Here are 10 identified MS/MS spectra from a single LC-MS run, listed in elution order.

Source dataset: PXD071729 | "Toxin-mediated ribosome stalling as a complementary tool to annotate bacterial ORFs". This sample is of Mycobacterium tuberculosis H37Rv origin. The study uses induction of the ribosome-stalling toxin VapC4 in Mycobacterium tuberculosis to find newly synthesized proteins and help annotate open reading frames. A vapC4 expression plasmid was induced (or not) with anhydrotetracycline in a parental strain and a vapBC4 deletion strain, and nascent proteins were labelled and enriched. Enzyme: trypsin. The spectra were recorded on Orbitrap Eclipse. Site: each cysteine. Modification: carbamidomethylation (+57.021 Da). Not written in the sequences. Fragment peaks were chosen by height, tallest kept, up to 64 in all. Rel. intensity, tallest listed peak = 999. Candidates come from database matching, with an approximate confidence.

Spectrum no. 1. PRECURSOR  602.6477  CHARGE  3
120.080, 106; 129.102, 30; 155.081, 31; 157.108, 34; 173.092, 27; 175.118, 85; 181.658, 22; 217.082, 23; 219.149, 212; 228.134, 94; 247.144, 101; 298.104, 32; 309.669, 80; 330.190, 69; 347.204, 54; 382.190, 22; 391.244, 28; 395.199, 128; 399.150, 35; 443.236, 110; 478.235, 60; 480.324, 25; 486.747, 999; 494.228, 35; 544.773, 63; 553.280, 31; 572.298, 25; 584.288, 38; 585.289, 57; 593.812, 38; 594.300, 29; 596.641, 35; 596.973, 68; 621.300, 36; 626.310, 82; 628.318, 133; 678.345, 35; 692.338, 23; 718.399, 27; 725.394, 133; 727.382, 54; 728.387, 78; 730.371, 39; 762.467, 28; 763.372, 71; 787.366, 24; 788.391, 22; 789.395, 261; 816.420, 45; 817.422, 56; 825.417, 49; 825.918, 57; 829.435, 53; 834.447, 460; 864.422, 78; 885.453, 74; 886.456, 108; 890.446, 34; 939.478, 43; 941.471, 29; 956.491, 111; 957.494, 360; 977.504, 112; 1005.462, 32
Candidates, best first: {"RPPLPTGDPAADRDATR": 0.90}
Mass error: +1.8 ppm; Intensity explained: 38%; Bond coverage: 5 of 16
Annotation:
486.75 → y9 2+
834.45 → b8
175.12 → y1
309.67 → y5 2+
596.97 → prec-NH3 3+
478.24 → y9-NH3 2+
825.92 → y16 2+ 13C
817.42 → b8-NH3
347.20 → y3
825.42 → y16 2+
730.37 → b14 2+
596.64 → prec-H2O 3+
157.11 → y1-H2O
787.37 → y7-NH3
Probably mixed in: FVAGTVGQPGNR (2+), giving b2 247.14, y4 443.24, y6 628.32, y7 727.38, y9 885.45, y10 956.49

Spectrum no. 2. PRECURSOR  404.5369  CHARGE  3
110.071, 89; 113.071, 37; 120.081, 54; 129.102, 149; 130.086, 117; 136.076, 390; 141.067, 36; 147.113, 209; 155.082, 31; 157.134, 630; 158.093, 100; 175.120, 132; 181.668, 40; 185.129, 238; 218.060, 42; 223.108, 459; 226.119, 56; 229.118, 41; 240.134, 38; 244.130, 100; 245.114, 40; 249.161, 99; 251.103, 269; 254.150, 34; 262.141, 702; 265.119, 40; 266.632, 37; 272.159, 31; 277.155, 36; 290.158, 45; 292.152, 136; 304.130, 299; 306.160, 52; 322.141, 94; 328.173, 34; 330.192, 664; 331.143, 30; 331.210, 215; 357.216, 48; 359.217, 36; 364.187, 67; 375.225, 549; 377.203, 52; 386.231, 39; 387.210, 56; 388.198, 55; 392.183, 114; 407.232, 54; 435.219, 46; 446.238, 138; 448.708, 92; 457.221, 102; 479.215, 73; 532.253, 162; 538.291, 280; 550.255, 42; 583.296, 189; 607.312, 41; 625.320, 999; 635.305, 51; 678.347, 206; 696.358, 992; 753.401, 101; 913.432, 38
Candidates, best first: {"NALCGIHDGVR": 0.90}
Mass error: +1.0 ppm; Intensity explained: 13%; Bond coverage: 6 of 10
Annotation:
331.21 → y3
583.30 → y5
446.24 → y4
292.15 → y5 2+
175.12 → y1
457.22 → y8 2+
753.40 → y7
158.09 → a2
448.71 → y8-NH3 2+
110.07 → immonium H
377.20 → y7 2+
913.43 → y8
Probably mixed in: LASYLDK (2+), giving y1 147.11, b2 185.13, y2 262.14, y3 375.23, y4 538.29, y5 625.32, y6 696.36

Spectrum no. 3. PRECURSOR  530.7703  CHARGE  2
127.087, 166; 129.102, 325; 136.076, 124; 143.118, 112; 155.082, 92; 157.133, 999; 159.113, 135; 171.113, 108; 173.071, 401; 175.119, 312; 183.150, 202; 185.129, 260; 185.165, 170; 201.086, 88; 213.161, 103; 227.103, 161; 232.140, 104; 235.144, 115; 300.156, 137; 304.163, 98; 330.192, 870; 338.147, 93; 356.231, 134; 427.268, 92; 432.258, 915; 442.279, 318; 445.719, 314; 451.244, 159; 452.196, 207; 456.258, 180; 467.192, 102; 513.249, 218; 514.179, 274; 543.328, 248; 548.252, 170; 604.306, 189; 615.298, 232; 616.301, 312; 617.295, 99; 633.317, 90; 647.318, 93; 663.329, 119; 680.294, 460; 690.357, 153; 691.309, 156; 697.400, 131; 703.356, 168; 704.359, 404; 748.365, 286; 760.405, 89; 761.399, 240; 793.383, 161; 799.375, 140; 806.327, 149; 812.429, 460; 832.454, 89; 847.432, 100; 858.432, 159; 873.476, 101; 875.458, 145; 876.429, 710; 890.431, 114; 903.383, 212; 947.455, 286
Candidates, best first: {"IGPIGMSEEK": 0.90}
Mass error: -0.9 ppm; Intensity explained: 13%; Bond coverage: 4 of 9
Annotation:
680.29 → y6
129.10 → y1-H2O
445.72 → y8 2+
947.46 → y9
793.38 → y7
890.43 → y8
143.12 → a2
171.11 → b2
Probably mixed in: AIDAM(ox)TPIGR (2+), giving y1 175.12, b2 185.13, y2 232.14, b3 300.16, y4 442.28, y5 543.33, y7 761.40, y8 876.43

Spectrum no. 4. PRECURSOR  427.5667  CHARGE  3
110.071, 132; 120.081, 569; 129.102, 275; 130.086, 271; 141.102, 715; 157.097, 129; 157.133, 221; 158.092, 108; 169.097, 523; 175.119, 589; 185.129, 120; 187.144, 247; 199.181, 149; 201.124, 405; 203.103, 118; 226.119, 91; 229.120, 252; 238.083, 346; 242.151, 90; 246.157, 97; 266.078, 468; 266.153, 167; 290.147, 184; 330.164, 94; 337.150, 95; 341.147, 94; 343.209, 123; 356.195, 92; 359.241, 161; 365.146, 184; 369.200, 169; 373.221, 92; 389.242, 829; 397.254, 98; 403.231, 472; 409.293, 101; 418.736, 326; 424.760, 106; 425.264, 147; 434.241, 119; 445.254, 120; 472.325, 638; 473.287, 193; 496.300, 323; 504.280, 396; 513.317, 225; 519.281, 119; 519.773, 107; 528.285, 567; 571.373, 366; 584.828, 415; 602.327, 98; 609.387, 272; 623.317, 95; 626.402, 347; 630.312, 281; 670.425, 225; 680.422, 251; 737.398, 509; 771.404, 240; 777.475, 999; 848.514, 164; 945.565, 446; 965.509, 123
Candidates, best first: {"TTIDLPQDLHK": 0.90}
Mass error: +0.8 ppm; Intensity explained: 10%; Bond coverage: 4 of 10
Annotation:
737.40 → y6
129.10 → y1-H2O
130.09 → y1-NH3
369.20 → y6 2+
110.07 → immonium H
965.51 → y8
203.10 → b2
397.25 → y3
623.32 → y5-NH3

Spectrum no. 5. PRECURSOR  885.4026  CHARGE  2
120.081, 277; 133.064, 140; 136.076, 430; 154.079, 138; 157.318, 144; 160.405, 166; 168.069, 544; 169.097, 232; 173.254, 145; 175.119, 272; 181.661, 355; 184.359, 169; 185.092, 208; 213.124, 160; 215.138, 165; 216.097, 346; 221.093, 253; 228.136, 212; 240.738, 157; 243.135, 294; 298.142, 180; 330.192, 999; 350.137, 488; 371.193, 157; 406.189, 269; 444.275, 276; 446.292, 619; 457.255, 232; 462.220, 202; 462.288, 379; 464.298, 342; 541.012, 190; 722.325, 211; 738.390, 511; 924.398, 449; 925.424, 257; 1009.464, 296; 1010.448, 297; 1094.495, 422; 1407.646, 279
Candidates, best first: {"SQIEAM(ox)GIAAFNDACR": 0.90}
Mass error: +1.9 ppm; Intensity explained: 17%; Bond coverage: 5 of 15
Annotation:
924.40 → y8
1094.50 → y10
216.10 → b2
120.08 → immonium F
175.12 → y1
406.19 → y3

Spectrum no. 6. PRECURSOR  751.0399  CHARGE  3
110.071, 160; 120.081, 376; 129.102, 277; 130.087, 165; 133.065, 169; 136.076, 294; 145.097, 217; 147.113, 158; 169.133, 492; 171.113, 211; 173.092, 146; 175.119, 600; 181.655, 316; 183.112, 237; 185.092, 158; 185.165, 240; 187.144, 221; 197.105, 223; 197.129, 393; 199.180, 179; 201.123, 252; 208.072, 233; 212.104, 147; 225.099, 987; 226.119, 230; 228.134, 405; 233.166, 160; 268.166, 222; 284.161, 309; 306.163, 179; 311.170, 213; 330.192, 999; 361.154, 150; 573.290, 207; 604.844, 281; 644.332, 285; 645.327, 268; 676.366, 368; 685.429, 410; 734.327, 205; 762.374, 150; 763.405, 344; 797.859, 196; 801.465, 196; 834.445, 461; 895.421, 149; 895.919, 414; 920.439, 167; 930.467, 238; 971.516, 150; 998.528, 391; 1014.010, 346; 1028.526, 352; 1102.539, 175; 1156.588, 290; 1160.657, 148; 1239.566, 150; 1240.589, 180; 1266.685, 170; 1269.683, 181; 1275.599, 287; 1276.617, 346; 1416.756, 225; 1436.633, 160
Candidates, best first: {"SHPGGGDQVFIQGHASPGIYAR": 0.90}
Mass error: +2.2 ppm; Intensity explained: 33%; Bond coverage: 10 of 21
Annotation:
225.10 → b2
175.12 → y1
834.45 → y8
120.08 → immonium F
676.37 → y6
1028.53 → y10
1014.01 → y20 2+
763.41 → y7
136.08 → immonium Y
1156.59 → y11
1416.76 → y13
197.11 → a2
268.17 → int(PGI)
1269.68 → y12
110.07 → immonium H
971.52 → y9
212.10 → int(PGG)

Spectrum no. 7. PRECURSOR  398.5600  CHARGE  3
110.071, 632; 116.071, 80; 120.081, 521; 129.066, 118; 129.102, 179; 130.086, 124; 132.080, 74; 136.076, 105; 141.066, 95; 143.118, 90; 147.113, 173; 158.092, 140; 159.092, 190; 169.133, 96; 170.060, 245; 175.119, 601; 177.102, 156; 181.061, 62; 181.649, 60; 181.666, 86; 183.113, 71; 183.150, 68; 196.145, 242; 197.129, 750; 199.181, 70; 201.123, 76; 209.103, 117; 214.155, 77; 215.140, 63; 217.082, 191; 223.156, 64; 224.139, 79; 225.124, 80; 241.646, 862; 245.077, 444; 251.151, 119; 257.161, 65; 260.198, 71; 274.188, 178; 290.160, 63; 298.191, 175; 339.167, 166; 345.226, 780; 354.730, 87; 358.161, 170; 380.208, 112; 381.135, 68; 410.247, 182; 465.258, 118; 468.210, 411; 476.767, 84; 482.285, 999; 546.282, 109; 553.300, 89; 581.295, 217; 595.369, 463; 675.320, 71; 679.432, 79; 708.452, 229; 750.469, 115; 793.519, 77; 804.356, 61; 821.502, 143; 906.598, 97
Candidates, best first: {"QLDELLHAVR": 0.99}
Mass error: +1.5 ppm; Intensity explained: 61%; Bond coverage: 7 of 9
Annotation:
482.29 → y4
241.65 → y4 2+
345.23 → y3
110.07 → immonium H
175.12 → y1
595.37 → y5
245.08 → int(DE)
468.21 → b4-H2O
708.45 → y6
581.30 → b5-H2O
217.08 → int(DE-CO)
410.25 → y7-H2O 2+
274.19 → y2
298.19 → y5 2+
358.16 → int(LDE)
339.17 → b3-H2O
158.09 → y1-NH3
251.15 → int(LH)
465.26 → y4-NH3
209.10 → int(HA)
354.73 → y6 2+
476.77 → y8 2+
225.12 → b2-NH3
224.14 → b2-H2O
214.16 → a2
257.16 → y2-NH3
223.16 → int(LH-CO)

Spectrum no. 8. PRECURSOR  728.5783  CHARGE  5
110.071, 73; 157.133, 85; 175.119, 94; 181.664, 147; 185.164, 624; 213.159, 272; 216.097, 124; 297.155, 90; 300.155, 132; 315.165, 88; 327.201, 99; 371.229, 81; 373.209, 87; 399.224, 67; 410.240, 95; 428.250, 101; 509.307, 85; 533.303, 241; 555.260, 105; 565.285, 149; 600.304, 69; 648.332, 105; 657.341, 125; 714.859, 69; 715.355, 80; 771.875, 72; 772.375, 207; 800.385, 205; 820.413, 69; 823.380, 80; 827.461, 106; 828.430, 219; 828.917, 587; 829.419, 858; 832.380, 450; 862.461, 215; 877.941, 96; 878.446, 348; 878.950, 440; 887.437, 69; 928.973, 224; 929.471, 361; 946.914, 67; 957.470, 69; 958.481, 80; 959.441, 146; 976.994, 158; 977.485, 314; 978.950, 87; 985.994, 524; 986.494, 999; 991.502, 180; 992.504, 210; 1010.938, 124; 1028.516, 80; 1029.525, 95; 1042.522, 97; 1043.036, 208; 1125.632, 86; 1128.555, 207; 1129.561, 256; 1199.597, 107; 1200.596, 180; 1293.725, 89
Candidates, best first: {"LADVVSAIGKPELVIIGANDPEAM(ox)FLHTEECRK": 0.90}
Mass error: +1.8 ppm; Intensity explained: 16%; Bond coverage: 9 of 32
Annotation:
832.38 → y13 2+
800.39 → y13-CH4SO 2+
959.44 → y7
300.16 → b3
1010.94 → y17 2+
555.26 → y13 3+
1293.73 → b13
978.95 → y17-CH4SO 2+
157.13 → a2
371.23 → a4
823.38 → y13-H2O 2+
110.07 → immonium H
957.47 → y25 3+
820.41 → y21 3+
946.91 → y15 2+
399.22 → b4
Probably mixed in: VLNTVLDDLAHETLDASTVR (3+), giving y1 175.12, b2 213.16, b3 327.20, b4 428.25, y5 533.30, y6 648.33, y8 862.46, y9 991.50, y10 1128.56, y11 1199.60

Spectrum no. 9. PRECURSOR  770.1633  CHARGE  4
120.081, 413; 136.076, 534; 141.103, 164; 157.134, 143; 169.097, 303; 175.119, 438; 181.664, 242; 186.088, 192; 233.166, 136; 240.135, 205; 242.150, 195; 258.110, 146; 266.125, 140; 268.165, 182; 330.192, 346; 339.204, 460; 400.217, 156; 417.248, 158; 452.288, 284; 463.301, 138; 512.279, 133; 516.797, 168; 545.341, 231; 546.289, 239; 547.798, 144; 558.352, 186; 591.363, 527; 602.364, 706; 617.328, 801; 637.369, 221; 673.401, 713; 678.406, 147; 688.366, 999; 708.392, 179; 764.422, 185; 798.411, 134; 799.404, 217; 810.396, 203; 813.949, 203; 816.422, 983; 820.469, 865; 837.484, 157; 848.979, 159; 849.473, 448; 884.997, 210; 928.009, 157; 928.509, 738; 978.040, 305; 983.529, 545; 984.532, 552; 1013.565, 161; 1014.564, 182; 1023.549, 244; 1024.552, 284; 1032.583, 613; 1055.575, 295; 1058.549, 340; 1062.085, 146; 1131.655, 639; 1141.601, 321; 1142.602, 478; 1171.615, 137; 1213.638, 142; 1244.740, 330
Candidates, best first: {"VLIHQPSLSGVIQGQFSDLEIQAAEIER": 0.90}
Mass error: +1.6 ppm; Intensity explained: 35%; Bond coverage: 12 of 27
Annotation:
688.37 → y6
816.42 → y7
617.33 → y5
1131.66 → b11
1032.58 → b10
591.36 → b5
175.12 → y1
120.08 → immonium F
1058.55 → y9
1244.74 → b12
546.29 → y4
799.40 → y7-NH3
516.80 → b10 2+
417.25 → y3
400.22 → y3-NH3
463.30 → b4
798.41 → y7-H2O

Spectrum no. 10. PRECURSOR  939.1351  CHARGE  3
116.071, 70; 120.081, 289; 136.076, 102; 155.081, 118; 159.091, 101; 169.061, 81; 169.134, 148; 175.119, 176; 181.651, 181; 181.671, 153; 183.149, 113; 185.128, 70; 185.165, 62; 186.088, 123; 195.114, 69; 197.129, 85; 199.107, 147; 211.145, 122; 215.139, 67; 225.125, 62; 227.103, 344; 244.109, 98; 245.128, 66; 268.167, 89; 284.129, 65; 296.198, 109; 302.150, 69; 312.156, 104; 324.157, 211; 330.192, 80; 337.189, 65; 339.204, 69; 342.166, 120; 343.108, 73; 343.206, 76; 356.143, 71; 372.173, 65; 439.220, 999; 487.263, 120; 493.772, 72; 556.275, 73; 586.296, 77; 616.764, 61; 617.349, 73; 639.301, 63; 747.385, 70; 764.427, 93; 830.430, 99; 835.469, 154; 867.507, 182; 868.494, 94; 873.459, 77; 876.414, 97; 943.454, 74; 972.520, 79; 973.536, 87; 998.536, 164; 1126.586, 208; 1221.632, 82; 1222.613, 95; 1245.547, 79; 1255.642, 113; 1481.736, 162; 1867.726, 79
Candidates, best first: {"ATFLAEGGEIMITPEEGAYAFETLVR": 0.90}
Mass error: +1.7 ppm; Intensity explained: 26%; Bond coverage: 9 of 25
Annotation:
120.08 → immonium F
1126.59 → y10
175.12 → y1
998.54 → y8
1481.74 → y13
835.47 → y7
487.26 → int(EIMI)
155.08 → b2-H2O
1255.64 → y11
136.08 → immonium Y
876.41 → b9
764.43 → y6
617.35 → y5
356.14 → int(PEE)
302.15 → b3-H2O